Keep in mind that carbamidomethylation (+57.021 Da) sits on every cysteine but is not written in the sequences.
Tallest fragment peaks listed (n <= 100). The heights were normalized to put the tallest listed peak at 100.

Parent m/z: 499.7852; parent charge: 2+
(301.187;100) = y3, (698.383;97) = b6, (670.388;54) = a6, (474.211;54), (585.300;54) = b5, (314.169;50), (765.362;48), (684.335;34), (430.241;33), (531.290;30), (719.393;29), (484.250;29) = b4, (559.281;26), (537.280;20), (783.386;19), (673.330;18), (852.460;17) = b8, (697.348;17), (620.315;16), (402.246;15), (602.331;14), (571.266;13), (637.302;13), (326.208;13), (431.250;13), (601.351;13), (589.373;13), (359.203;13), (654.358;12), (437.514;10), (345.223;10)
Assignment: [+27.9949]-IRADTLPGK
Probability correct: 65%
Other contenders: something else - 35%
Precursor neutral mass: 997.556 Da

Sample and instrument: Conditions of this sample: organism: Aspergillus nidulans. Digestion: trypsin. Instrument: Q Exactive; fragmentation: HCD.